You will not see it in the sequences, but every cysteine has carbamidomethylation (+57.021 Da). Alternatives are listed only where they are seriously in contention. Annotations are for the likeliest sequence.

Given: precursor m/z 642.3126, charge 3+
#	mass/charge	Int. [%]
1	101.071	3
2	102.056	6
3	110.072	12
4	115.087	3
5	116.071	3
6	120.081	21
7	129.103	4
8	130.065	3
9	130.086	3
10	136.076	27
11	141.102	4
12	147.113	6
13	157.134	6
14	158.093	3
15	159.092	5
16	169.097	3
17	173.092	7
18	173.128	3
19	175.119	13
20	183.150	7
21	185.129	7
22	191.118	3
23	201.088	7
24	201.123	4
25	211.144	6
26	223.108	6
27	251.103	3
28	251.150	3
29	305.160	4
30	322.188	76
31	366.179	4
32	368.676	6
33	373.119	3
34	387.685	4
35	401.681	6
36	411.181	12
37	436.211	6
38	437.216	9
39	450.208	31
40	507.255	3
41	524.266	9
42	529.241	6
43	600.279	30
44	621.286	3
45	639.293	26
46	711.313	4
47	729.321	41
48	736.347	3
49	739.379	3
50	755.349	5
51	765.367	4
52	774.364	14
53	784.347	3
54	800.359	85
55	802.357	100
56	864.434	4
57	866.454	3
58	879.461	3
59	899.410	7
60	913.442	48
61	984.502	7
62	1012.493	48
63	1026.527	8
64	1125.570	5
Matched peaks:
y1 175.12
y2 322.19
y3 437.22
y4 600.28
y5 729.32
y6 800.36
y7 913.44
y8 1026.53
b3 411.18
b4 524.27
b5 639.29
b6 802.36
b6²⁺ 401.68
b7 899.41
b7²⁺ 450.21
b8 1012.49
b9 1125.57
y1-NH3 158.09
y2-NH3 305.16
y5-H2O 711.31
b5-H2O 621.29
b6-H2O 784.35
a6 774.36
a8 984.50
internal LA-CO 157.13
internal AE-CO 173.09
internal PL-CO 183.15
internal LA 185.13
internal AE 201.09
internal PL 211.14
internal IH 251.15
internal HLD 366.18
internal HLDY 529.24
E immonium 102.06
H immonium 110.07
F immonium 120.08
Y immonium 136.08
Best match: CIHLDYPLLAEYDFR, firm
Modifications: only the fixed ones; Calculated mass: 1923.9189 Da; Precursor error: -1.5 ppm; Intensity explained: 88%; Bonds covered: 12 of 14; Precursor neutral mass: 1923.916 Da

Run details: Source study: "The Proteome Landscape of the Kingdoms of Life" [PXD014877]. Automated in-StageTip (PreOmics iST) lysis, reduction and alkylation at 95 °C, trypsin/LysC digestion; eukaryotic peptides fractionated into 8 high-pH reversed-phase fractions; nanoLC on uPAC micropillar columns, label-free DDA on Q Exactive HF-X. Sample details: organism: Gallus gallus; fraction: high-pH fraction 7. Protease: trypsin. The fragmentation method was HCD.